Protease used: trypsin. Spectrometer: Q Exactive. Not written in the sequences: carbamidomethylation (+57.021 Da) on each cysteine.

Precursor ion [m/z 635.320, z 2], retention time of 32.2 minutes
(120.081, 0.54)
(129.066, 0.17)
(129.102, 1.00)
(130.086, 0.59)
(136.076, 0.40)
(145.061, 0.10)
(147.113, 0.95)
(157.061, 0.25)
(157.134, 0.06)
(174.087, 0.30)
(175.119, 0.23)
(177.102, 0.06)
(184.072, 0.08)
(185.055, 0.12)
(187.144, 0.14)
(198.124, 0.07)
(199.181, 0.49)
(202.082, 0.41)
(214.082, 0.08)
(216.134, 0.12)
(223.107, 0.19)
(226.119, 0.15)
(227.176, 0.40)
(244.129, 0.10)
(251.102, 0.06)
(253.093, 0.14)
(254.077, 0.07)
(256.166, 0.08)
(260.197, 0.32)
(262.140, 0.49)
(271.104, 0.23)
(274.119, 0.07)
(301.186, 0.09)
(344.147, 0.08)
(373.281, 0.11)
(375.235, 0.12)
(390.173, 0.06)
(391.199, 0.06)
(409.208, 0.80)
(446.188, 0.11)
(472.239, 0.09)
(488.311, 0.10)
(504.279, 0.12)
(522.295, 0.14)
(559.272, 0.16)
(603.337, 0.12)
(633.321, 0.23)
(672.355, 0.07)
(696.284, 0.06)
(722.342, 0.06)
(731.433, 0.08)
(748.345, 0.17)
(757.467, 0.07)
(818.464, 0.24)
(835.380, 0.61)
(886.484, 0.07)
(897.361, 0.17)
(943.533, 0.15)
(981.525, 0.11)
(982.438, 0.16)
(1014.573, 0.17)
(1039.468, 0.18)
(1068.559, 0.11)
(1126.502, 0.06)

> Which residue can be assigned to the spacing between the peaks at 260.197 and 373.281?
The peaks are 113.084 apart, matching leucine or isoleucine (L/I) with residue mass 113.084.

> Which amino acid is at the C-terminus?
K, lysine.

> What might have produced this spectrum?
NSSYSKDDILK [high]

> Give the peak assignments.
147.113: y1, 260.197: y2, 373.281: y3, 488.311: y4, 603.337: y5, 731.433: y6, 818.464: y7, 981.525: y8, 1068.559: y9, 202.082: b2, 897.361: b8, 129.102: y1-H2O, 130.086: y1-NH3, 184.072: b2-H2O, 185.055: b2-NH3, 271.104: b3-H2O, 174.087: a2, 344.147: int(DDI), 446.188: int(SKDD), 472.239: int(KDDI), 136.076: immonium Y

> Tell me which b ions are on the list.
b2 and b8.

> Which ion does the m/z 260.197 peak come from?
m/z 260.197 is identified as y2, representing the last 2 residues (LK), charge 1+.